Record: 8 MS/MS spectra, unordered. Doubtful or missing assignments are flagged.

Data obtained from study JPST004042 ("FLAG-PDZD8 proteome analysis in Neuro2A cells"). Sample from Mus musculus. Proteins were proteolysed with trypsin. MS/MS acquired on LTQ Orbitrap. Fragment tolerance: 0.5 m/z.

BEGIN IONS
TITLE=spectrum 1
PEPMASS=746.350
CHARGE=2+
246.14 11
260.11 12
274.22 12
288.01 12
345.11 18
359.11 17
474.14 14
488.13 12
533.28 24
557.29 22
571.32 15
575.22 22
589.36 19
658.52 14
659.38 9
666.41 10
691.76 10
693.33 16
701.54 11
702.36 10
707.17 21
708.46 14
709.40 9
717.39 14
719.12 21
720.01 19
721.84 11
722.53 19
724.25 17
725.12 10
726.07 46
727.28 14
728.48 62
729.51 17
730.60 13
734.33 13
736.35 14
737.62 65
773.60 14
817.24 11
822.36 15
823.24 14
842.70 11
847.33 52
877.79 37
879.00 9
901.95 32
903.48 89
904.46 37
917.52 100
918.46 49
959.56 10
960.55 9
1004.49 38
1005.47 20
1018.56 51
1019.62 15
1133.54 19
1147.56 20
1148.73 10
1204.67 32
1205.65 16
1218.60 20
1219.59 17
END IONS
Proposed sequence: C[+71.0371]LAETPLC[+57.0215]GATER
Estimated confidence: 0.90
PTMs: propionamide on C1 and carbamidomethylation on C8 | Calculated monoisotopic mass: 1490.6857 Da | Explained intensity: 31% | Source protein: PDZ domain-containing protein 8 (Pdzd8, B9EJ80) | Order not shown by the fragments: C1-L2, P6-L7, G9-R13
Fragment ions:
y5	533.28
y6	693.33
y8	903.48
y9	1004.49
y10	1133.54
y11	1204.67
b3	359.11
b4	488.13
b5	589.36
b8	959.56
b5-H2O	571.32
a2	260.11
p-H2O^2	737.62
y8 isotope	904.46
y9 isotope	1005.47
y11 isotope	1205.65

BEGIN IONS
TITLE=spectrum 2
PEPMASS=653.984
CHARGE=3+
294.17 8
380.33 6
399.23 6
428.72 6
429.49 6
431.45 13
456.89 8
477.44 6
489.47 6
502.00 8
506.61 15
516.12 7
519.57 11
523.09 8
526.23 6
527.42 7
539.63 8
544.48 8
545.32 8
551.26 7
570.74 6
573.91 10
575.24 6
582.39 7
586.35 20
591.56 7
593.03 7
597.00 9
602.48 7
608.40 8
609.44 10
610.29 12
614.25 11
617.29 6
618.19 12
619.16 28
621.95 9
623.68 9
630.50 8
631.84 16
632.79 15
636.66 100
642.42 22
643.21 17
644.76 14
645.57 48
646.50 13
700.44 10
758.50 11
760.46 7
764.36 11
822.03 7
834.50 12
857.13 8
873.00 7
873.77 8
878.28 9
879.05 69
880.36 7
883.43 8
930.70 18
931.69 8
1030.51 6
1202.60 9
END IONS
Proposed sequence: GFNDK[+14.0157]FC[+57.0215]FGDITIHFK
Estimated confidence: 0.65
Other possibilities: GFND[+14.0157]KFC[+57.0215]FGDITIHFK [0.25]; another sequence or form [0.10]
The peaks do not settle the modification site.
Source protein: PDZ domain-containing protein 8 (Pdzd8, B9EJ80)
Fragment ions, taking the likeliest candidate:
y2	294.17
y3	431.45
y5	645.57
y6	758.50
y7	873.77
y8	930.70
y9^2	539.63
y12^2	764.36
y14^3	586.35
b7	883.43
b8	1030.51
b8^2	516.12
b10	1202.60
y4-NH3	527.42
b10-H2O^2	593.03
y5 isotope	646.50
y8 isotope	931.69

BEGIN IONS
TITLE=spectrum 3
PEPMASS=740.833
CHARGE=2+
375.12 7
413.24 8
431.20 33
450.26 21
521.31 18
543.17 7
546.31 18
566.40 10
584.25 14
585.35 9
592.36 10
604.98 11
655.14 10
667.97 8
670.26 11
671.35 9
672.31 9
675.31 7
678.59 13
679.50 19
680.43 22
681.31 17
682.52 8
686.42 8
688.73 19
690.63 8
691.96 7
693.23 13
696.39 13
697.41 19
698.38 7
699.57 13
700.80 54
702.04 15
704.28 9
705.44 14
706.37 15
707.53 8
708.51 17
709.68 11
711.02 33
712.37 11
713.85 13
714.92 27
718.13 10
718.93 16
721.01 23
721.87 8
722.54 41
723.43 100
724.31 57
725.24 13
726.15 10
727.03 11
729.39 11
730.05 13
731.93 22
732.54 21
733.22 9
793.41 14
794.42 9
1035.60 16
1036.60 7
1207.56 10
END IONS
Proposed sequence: C[+57.0215]LTANQNSAATC[+57.0215]R[+14.0157]
Estimated confidence: 0.40
Other possibilities: another sequence or form [0.60]
Fragment ions:
y3	450.26
y4	521.31
y5	592.36
y6	679.50
y7	793.41
y9	1035.60
y11	1207.56
b3	375.12
b5-NH3	543.17
p-H2O^2	731.93
y7 isotope	794.42
y9 isotope	1036.60

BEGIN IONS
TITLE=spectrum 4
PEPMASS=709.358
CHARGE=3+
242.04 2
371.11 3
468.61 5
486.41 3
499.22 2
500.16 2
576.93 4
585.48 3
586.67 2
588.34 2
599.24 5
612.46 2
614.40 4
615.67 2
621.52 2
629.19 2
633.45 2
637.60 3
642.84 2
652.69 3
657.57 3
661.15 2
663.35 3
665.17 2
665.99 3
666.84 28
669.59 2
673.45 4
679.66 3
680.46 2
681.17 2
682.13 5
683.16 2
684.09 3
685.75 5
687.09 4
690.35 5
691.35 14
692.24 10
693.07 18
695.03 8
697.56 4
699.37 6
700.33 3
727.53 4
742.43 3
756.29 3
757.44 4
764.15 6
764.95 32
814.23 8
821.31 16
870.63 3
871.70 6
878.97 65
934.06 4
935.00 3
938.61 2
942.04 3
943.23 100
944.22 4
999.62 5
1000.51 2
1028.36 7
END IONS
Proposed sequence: AGIEDIE[+14.0157]TLENLSLDQHSK
Estimated confidence: 0.60
Other possibilities: AGIE[+14.0157]DIETLENLSLDQHSK [0.25]; another sequence or form [0.15]
The peaks do not settle the modification site.
Source protein: PDZ domain-containing protein 8 (Pdzd8, B9EJ80)
Fragment ions, taking the likeliest candidate:
y4	499.22
y5	614.40
y6	727.53
y12^2	693.07
y14^2	821.31
y16^2	943.23
y17^2	999.62
y17^3	666.84
b3	242.04
b6	599.24
b7	742.43
b13-H2O^2	691.35

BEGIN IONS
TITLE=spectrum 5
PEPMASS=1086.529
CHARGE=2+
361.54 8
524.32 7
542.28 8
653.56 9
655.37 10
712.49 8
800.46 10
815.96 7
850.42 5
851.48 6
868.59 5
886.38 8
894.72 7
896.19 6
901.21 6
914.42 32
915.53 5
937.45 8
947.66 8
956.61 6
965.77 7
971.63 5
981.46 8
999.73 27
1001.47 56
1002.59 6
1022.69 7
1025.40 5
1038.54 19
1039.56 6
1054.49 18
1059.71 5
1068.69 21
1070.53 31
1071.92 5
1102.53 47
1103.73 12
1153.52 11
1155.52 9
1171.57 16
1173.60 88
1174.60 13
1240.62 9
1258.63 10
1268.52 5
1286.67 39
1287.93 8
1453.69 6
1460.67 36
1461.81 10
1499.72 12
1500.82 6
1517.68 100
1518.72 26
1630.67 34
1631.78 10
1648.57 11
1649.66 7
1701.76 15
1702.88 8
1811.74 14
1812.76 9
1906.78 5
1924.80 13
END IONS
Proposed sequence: LEEVALGC[+71.0371]LATSNM[+15.9949]EYLTK
Estimated confidence: 0.90
PTMs: propionamide on C8 and oxidation on M14 | Calculated monoisotopic mass: 2171.0490 Da | Explained intensity: 83% | Source protein: PDZ domain-containing protein 8 (Pdzd8, B9EJ80) | Order not shown by the fragments: L1-E2, T18-K19
Fragment ions:
y5	653.56
y6	800.46
y7	914.42
y8	1001.47
y9	1102.53
y10	1173.60
y11	1286.67
y12	1460.67
y13	1517.68
y14	1630.67
y14^2	815.96
y15	1701.76
y15^2	851.48
y16^2	901.21
y17^2	965.77
b5	542.28
b6	655.37
b7	712.49
b8	886.38
b9	999.73
b10	1070.53
b11	1171.57
b12	1258.63
b15	1648.57
b16	1811.74
b17	1924.80
y10-H2O	1155.52
y11-H2O	1268.52
y13-H2O	1499.72
y17-H2O^2	956.61
b8-H2O	868.59
b9-H2O	981.46
b11-H2O	1153.52
b12-H2O	1240.62
b17-H2O	1906.78
a9	971.63
y7 isotope	915.53
y8 isotope	1002.59
y10 isotope	1174.60
y12 isotope	1461.81
y13-H2O isotope	1500.82
y13 isotope	1518.72
b15 isotope	1649.66
y15 isotope	1702.88
b16 isotope	1812.76

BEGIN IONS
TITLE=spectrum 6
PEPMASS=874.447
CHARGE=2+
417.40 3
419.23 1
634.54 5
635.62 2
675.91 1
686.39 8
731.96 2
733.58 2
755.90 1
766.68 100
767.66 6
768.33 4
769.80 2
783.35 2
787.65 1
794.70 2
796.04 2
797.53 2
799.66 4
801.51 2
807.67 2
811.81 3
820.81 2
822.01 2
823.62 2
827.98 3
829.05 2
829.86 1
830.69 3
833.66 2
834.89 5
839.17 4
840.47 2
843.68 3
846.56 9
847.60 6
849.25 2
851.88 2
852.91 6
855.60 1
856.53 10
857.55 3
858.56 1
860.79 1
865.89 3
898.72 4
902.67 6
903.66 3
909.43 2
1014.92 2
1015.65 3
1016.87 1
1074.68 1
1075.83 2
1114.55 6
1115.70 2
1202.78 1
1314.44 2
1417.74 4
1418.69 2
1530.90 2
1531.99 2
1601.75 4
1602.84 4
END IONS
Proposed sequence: TDTRAEIDLVC[+71.0371]ELAK
Estimated confidence: 0.75
Other possibilities: another sequence or form [0.25]
Fragment ions:
y5	634.54
y6	733.58
y7	846.56
y13^2	766.68
b8	902.67
b9	1015.65
b10	1114.55
b12	1417.74
b14	1601.75
y5 isotope	635.62
y7 isotope	847.60
b8 isotope	903.66
b10 isotope	1115.70
b12 isotope	1418.69
b14 isotope	1602.84

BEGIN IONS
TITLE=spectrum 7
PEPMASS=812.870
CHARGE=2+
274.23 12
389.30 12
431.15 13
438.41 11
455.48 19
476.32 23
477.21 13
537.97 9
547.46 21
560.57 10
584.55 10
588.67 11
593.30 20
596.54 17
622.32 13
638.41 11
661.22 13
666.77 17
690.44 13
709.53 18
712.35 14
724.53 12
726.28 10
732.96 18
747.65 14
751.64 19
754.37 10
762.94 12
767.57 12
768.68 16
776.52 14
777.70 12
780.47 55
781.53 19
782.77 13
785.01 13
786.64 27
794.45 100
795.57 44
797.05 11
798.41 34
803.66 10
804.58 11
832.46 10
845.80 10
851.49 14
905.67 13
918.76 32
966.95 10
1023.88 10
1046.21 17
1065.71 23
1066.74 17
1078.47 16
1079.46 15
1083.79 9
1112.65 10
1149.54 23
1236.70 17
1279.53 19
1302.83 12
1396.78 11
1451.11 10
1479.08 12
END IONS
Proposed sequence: DLDSEFE[+14.0157]DLASDVR
Estimated confidence: 0.80
Other possibilities: DLDSEFED[+14.0157]LASDVR [0.10]
The peaks do not settle the modification site.
Source protein: PDZ domain-containing protein 8 (Pdzd8, B9EJ80)
Fragment ions, taking the likeliest candidate:
y2	274.23
y3	389.30
y4	476.32
y5	547.46
y8	918.76
y9	1065.71
y12	1396.78
b4	431.15
b5	560.57
b9	1078.47
b10	1149.54
b11	1236.70
b7-H2O	832.46
y9 isotope	1066.74

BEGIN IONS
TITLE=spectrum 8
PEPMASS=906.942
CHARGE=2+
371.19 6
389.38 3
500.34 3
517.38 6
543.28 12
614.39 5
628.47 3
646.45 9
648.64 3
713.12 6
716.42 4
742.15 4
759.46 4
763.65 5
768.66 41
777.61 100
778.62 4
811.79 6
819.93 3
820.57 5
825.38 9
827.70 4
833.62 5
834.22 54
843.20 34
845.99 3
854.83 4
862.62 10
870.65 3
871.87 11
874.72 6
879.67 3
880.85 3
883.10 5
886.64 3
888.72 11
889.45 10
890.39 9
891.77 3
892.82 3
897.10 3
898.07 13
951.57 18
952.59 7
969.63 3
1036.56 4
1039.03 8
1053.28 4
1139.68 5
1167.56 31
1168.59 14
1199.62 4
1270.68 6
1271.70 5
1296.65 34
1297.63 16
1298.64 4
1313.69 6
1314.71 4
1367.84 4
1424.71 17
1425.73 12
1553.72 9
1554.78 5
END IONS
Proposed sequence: SALRDAYC[+71.0371]SEEKELK
Estimated confidence: 0.75
Other possibilities: another sequence or form [0.25]
Fragment ions:
y3	389.38
y4	517.38
y5	646.45
y7	862.62
y8	1036.56
y9	1199.62
y10	1270.68
b5	543.28
b6	614.39
b8	951.57
b10	1167.56
b11	1296.65
b12	1424.71
b13	1553.72
b14^2	834.22
y4-NH3	500.34
y5-H2O	628.47
b7-H2O	759.46
a10	1139.68
b13^2 or b7	777.61
p-H2O^2	898.07
b8 isotope	952.59
b10 isotope	1168.59
y10 isotope	1271.70
b11 isotope	1297.63
b12 isotope	1425.73
b13 isotope	1554.78